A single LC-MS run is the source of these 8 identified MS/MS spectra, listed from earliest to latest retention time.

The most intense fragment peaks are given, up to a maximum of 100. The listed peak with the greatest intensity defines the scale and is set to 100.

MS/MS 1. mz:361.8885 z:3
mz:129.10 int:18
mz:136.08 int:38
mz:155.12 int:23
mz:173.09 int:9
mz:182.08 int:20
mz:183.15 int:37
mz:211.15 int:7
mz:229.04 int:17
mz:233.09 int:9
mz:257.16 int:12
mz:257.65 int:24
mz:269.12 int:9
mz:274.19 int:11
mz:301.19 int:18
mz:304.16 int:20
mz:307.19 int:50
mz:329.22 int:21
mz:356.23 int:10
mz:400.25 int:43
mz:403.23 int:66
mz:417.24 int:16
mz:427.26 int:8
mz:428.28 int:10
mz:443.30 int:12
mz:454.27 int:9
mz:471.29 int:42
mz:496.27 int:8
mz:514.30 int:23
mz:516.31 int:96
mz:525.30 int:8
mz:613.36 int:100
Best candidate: KTAVAPIERV
Certainty: secure, 99%
PTMs: none; Elemental formula: C48H86N14O14; Order taken from the database: K1-A3, R9-V10
Interpreted peaks: {"internal-TA": 173.09, "internal-PI-CO": 183.15, "internal-PI": 211.15, "y(2)-NH3": 257.16, "y(2)": 274.19, "b(3)": 301.19, "y(5)++": 307.19, "b(4)": 400.25, "y(3)": 403.23, "a(5)": 443.30, "b(5)-NH3": 454.27, "b(5)": 471.29, "y(4)": 516.31, "y(5)": 613.36}

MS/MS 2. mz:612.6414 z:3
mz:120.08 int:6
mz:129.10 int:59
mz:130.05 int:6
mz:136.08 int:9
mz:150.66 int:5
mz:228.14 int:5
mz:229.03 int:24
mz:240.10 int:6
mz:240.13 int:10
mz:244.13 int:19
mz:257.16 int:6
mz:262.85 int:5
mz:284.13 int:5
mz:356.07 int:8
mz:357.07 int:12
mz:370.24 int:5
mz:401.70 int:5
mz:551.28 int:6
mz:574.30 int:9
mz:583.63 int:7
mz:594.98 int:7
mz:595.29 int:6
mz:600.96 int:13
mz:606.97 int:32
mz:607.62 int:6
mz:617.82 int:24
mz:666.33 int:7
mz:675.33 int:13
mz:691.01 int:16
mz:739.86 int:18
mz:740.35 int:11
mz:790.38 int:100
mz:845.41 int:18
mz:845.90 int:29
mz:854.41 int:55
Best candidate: KQTEDSLASERDRLTS
Certainty: probable, 90%
PTMs: none; Elemental formula: C73H126N24O31; Order taken from the database: A8-S16
Interpreted peaks: {"b(2)-H2O++": 120.08, "b(2)-NH3": 240.13, "b(4)++": 244.13, "b(2)": 257.16, "b(7)++": 401.70, "y(10)++": 574.30, "prec-NH3+++": 606.97, "y(11)++": 617.82, "y(12)-H2O++": 666.33, "y(12)++": 675.33, "y(13)++": 739.86, "y(14)++": 790.38, "y(15)-H2O++": 845.41, "y(15)-NH3++": 845.90, "y(15)++": 854.41}

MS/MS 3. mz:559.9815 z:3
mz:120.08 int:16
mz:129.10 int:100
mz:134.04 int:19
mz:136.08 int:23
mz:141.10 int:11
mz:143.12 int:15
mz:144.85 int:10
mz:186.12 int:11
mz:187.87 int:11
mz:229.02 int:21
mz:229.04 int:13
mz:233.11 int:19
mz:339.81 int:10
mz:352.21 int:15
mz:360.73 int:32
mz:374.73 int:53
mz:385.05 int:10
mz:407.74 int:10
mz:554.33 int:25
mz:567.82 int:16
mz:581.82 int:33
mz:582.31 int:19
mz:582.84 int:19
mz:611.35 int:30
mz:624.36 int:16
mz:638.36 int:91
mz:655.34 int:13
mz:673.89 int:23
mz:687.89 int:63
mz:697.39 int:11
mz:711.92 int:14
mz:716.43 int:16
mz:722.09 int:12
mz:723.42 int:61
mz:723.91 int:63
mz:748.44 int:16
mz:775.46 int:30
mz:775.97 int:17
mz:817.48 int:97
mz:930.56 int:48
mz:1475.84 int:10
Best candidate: KIEGDHGARVVLVAVD
Certainty: probable, 90%
PTMs: none; Elemental formula: C73H124N22O23; Order taken from the database: K1-V11
Interpreted peaks: {"y(1)": 134.04, "y(2)": 233.11, "b(11)++": 581.82, "b(12)++": 638.36, "b(13)++": 687.89, "b(14)++": 723.42, "b(14)++ iso1": 723.91}

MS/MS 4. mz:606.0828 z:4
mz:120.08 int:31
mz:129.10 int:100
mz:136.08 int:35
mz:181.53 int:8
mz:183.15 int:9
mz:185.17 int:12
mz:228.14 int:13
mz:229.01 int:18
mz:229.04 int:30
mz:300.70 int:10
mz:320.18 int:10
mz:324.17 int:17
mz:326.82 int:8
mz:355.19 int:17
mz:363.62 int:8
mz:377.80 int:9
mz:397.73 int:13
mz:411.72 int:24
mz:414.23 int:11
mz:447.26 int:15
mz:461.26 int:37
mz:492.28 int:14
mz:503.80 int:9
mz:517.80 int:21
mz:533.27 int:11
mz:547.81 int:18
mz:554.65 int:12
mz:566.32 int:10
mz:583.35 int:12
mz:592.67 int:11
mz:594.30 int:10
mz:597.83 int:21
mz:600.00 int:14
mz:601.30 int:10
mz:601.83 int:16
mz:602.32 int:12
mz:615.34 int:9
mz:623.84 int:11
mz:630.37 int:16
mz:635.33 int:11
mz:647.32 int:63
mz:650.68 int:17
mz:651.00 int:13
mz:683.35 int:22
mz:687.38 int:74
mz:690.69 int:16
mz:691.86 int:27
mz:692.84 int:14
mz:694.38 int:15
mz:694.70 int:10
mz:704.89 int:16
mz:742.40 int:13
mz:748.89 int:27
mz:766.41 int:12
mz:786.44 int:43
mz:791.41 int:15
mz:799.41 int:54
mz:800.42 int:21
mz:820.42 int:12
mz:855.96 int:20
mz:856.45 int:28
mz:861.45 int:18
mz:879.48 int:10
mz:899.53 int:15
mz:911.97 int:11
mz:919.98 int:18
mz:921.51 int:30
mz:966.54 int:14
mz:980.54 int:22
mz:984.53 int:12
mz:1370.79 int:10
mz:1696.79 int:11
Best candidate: KVLNQQLTNHIRDTLPNFRN
Certainty: probable, 90%
PTMs: none; Elemental formula: C105H173N35O31; Order taken from the database: K1-Q5, H10-D13, P16-N20
Interpreted peaks: {"imm. F": 120.08, "y(5)++": 324.17, "y(13)+++": 533.27, "b(14)+++": 554.65, "b(5)-NH3": 566.32, "b(5)": 583.35, "prec-NH3++++": 601.83, "y(5)": 647.32, "y(11)-NH3++": 683.35, "y(11)++": 691.86, "b(6)-NH3": 694.38, "y(12)++": 748.89, "y(13)++": 799.41, "y(14)++": 855.96, "y(14)++ iso1": 856.45, "y(7)": 861.45, "b(15)-NH3++": 879.48, "y(15)++": 919.98, "b(17)-H2O++": 984.53}

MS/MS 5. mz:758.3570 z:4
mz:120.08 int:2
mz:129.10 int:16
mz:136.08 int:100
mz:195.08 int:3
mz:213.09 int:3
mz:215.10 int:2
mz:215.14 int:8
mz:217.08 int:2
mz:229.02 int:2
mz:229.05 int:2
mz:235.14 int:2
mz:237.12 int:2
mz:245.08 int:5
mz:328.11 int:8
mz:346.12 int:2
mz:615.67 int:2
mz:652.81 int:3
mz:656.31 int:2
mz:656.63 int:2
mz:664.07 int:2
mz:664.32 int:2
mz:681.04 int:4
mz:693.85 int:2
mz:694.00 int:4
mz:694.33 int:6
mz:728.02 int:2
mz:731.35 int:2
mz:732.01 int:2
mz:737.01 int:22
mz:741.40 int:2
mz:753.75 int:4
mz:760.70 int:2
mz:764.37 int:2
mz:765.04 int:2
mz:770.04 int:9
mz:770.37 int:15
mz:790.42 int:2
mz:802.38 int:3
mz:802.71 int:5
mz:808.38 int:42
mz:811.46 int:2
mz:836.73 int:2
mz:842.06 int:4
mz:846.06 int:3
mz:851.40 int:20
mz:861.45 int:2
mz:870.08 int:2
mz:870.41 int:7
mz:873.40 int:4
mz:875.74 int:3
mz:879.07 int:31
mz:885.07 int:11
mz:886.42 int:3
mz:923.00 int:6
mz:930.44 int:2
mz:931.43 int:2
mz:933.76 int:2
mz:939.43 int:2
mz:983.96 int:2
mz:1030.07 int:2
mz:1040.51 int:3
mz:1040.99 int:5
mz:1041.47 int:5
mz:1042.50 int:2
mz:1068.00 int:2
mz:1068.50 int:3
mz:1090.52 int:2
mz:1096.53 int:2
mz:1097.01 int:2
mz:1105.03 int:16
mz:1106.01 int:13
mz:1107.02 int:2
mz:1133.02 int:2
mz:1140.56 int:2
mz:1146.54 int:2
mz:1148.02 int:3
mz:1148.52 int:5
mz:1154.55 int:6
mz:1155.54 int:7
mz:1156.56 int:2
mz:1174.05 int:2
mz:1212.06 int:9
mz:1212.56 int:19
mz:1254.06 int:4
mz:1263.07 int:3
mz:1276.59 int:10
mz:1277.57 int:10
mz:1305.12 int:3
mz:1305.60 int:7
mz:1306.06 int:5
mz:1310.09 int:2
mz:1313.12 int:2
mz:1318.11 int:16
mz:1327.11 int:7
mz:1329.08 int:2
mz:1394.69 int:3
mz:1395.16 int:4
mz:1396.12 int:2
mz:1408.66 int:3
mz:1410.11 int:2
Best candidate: KC[Carbamidomethyl]C[Carbamidomethyl]TESLVNRRPC[Carbamidomethyl]FSALEVDETYVP
Certainty: probable, 90%
PTMs: carbamidomethylation on C2, carbamidomethylation on C3 and carbamidomethylation on C13; Elemental formula: C128H204N36O43S3; Order taken from the database: K1-A16, V24-P25
Interpreted peaks: {"imm. F": 120.08, "imm. Y": 136.08, "internal-VD": 215.10, "y(2)": 215.14, "internal-ES": 217.08, "internal-DE": 245.08, "internal-DET-H2O": 328.11, "internal-DET": 346.12, "b(16)+++": 656.31, "b(11)-H2O++": 693.85, "b(17)+++": 694.00, "b(11)-NH3++": 694.33, "b(18)+++": 737.01, "b(19)+++": 770.04, "b(19)+++ iso1": 770.37, "b(20)+++": 808.38, "b(21)+++": 851.40, "b(22)+++": 885.07, "b(23)+++": 939.43, "b(16)++": 983.96, "b(17)++": 1040.51, "y(18)-NH3++": 1068.00, "y(18)-NH3++ iso1": 1068.50, "b(18)++": 1105.03, "b(19)++": 1154.55, "b(20)++": 1212.06, "b(20)++ iso1": 1212.56, "b(21)++": 1276.59, "b(22)-H2O++": 1318.11, "b(22)++": 1327.11, "b(23)++": 1408.66}

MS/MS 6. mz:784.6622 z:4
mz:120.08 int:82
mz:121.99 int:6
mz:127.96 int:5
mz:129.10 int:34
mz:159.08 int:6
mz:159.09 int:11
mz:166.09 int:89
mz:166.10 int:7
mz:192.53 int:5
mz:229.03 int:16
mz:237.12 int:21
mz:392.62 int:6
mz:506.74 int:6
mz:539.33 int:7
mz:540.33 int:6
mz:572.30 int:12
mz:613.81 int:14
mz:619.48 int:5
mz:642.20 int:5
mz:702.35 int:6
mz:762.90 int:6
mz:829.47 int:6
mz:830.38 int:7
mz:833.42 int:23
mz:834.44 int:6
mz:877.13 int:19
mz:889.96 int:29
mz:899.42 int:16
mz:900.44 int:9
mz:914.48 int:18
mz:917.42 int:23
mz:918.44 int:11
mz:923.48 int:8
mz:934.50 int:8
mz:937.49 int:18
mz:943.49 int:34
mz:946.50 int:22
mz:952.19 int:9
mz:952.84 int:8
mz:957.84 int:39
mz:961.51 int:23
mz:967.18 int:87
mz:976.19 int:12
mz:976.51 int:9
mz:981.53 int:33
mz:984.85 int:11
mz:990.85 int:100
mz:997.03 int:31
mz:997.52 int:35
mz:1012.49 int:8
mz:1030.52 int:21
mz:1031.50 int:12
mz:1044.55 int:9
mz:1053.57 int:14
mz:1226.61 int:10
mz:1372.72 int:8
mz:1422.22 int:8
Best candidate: KGLGTDEESILTLLTSRSNAQRQEISAAF
Certainty: probable, 90%
PTMs: none; Elemental formula: C133H223N39O48; Order taken from the database: K1-D6, T15-I25
Interpreted peaks: {"imm. F": 120.08, "internal-GT": 159.08, "y(1)": 166.09, "y(2)": 237.12, "b(10)-H2O++": 506.74, "b(6)": 572.30, "b(12)-H2O++": 613.81, "b(8)": 830.38, "y(15)++": 833.42, "y(16)++": 889.96, "b(9)-H2O": 899.42, "b(25)+++": 914.48, "b(9)": 917.42, "y(17)-H2O++": 937.49, "b(26)+++": 943.49, "y(17)++": 946.50, "b(27)+++": 967.18, "b(28)+++": 990.85, "y(18)++": 997.03, "b(10)-H2O": 1012.49, "b(10)": 1030.52, "y(19)-H2O++": 1044.55, "y(19)++": 1053.57, "b(12)-H2O": 1226.61}

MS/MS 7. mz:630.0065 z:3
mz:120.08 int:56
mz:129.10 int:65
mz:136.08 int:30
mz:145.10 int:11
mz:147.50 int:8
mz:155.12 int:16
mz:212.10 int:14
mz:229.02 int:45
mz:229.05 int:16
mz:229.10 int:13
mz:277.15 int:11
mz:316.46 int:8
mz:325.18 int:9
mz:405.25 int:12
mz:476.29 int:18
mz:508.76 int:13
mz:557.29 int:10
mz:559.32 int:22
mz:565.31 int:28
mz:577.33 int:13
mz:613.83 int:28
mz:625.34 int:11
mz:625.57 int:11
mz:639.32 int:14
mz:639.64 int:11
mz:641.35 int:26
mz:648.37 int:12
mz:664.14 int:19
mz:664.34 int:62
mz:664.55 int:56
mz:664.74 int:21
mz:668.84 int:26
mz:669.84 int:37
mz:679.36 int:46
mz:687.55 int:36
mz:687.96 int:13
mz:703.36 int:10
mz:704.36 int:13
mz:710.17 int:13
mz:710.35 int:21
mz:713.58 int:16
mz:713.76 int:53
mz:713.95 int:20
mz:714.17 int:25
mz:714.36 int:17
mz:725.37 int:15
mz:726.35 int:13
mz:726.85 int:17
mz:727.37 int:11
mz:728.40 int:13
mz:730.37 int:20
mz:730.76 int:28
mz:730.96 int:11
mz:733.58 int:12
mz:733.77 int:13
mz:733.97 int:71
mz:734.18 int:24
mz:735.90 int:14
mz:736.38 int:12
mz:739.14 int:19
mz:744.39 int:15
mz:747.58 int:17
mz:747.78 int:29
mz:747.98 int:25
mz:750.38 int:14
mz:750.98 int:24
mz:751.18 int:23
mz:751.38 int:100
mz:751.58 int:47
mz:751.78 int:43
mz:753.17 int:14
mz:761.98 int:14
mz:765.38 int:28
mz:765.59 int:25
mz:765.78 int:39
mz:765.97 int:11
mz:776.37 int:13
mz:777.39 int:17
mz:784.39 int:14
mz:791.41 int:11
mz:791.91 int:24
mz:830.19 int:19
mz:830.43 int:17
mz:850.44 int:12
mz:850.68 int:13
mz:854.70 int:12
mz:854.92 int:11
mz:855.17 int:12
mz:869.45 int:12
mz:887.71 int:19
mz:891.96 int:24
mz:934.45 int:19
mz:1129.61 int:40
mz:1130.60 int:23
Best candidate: KVLDFEHFLPMLQTVA
Certainty: probable, 90%
PTMs: none; Elemental formula: C89H138N20O23S; Order taken from the database: K1-H7, Q13-T14, V15-A16
Interpreted peaks: {"imm. F": 120.08, "b(8)++": 508.76, "b(9)++": 565.31, "b(10)++": 613.83, "b(11)++": 679.36, "b(12)-NH3++": 727.37, "b(12)++": 735.90, "y(13)-H2O++": 765.38, "b(13)-NH3++": 791.41, "b(14)++": 850.44, "b(7)": 869.45, "b(9)": 1129.61}

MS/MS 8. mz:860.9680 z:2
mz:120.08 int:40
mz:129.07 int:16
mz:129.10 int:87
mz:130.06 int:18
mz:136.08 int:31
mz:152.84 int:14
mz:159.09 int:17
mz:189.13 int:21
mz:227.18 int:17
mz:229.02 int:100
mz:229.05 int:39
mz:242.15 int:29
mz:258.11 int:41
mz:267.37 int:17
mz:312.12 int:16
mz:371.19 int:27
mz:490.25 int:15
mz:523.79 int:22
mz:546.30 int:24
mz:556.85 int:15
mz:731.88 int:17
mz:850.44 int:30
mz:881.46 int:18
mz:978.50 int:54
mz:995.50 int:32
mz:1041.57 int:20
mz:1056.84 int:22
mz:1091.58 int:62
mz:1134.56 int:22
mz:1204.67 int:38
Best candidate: KITSC[Carbamidomethyl]IFQLLQEAGI
Certainty: probable, 90%
PTMs: carbamidomethylation on C5; Elemental formula: C77H129N19O23S; Order taken from the database: K1-F7, Q11-A13, G14-I15
Interpreted peaks: {"imm. F": 120.08, "y(2)": 189.13, "y(3)-H2O": 242.15, "internal-EAG": 258.11, "y(4)-H2O": 371.19, "b(9)++": 546.30, "b(7)": 850.44, "b(8)": 978.50, "b(9)": 1091.58, "b(10)": 1204.67}

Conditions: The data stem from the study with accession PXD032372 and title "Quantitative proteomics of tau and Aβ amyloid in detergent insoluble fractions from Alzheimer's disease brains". The sample was taken from Homo sapiens. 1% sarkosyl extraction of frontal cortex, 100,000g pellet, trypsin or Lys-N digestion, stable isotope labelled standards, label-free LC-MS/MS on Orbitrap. Conditions of this sample: material: frontal cortex; clinical group: Alzheimer's disease. The digestion used Lys-N. Fragment spectra were generated by HCD and measured on Orbitrap Eclipse.